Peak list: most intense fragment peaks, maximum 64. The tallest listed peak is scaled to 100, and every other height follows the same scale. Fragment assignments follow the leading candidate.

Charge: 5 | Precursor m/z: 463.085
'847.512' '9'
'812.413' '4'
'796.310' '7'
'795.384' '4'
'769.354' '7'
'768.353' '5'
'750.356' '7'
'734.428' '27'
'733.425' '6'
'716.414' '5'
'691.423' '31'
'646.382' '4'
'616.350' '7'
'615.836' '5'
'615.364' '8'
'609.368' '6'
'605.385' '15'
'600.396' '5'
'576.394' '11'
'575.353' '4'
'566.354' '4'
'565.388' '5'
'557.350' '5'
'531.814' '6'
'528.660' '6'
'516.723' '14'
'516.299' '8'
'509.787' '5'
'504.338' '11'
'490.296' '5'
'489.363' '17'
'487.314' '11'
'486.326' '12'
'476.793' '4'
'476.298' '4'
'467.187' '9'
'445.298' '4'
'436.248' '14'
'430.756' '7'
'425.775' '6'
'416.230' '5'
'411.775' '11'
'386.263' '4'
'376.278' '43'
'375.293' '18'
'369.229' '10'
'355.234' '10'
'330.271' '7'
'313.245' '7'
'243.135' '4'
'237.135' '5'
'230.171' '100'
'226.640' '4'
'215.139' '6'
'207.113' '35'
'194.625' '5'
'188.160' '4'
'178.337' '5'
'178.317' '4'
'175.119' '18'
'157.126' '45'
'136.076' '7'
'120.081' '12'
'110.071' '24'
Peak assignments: 376.278 y1, 504.338 y2, 605.385 y3, 734.428 y4, 847.512 y5, 528.660 y9^3+, 566.354 y10^3+, 609.368 y11^3+, 486.326 b2, 615.364 b3, 487.314 y2-17, 716.414 y4-18, 476.793 b6-18^2+, 330.271 a1, 600.396 int LEK(tmt), 110.071 imm(H), 230.171 whole tag
Top candidate: K(tmt)QEILEK(tmt)HIETQK(tmt), 85%; else (tmt)-KQEILEK(tmt)HIETQK(tmt), 10%
Modifications: a TMT 6/10/11-plex tag on K1, a TMT 6/10/11-plex tag on K7 and a TMT 6/10/11-plex tag on K13; Formula: C95[13C]12H182N23[15N]3O29; Share of listed intensity explained: 41%; Bonds covered: 8 of 12; Organism: Homo sapiens; Observed mass: 2310.389 Da

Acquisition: The biological source of the sample is Homo sapiens. The sample: material: cultured cells. Proteins were cut into peptides with trypsin. Acquired on Orbitrap Fusion Lumos with HCD.